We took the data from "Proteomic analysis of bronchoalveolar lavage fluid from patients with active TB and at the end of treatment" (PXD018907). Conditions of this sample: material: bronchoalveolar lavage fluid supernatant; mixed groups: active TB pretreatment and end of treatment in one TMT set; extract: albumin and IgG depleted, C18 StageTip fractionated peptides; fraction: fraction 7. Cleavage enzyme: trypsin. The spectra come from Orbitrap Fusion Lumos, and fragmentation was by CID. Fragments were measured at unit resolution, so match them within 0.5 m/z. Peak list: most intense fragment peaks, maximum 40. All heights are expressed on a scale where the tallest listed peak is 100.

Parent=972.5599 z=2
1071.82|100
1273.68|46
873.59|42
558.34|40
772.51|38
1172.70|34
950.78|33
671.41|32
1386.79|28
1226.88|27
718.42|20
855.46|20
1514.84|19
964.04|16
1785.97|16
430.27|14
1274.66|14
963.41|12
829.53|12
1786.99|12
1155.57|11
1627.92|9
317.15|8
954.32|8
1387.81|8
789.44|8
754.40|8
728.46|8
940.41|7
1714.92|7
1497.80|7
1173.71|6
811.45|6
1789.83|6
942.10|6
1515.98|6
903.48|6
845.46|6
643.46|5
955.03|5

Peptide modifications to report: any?
Yes, a TMT 6/10/11-plex tag on the N-terminus.

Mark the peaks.
- y6, 718.42
- y7 +A, 789.44
- y8 +N, 903.48
- y10 +PA, 1071.82
- y11 +T, 1172.70
- y12 +T, 1273.68
- y13 +L, 1386.79
- y14 +Q, 1514.84
- y15 +L, 1627.92
- b1 +(tmt)-S, 317.15
- b2 +L, 430.27
- b3 +Q, 558.34
- b4 +L, 671.41
- b5 +T, 772.51
- b6 +T, 873.59
- b10, 1226.88
- y14-NH3, 1497.80
- b5-H2O, 754.40
- b6-H2O, 855.46
- a4, 643.46
- a6, 845.46
- b9 or y11-NH3, 1155.57
- precursor-H2O(2+), 963.41
- y11+i, 1173.71
- y12+i, 1274.66
- y13+i, 1387.81
- y14+i, 1515.98

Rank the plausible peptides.
(tmt)-SLQLTTPANAPIGLYR (high, 99%)

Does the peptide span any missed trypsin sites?
Zero.

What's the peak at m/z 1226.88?
The ion b10 accounts for m/z 1226.88: the first 10 residues (SLQLTTPANA), charge 1+.

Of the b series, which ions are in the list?
b1, b2, b3, b4, b5, b6 and b10.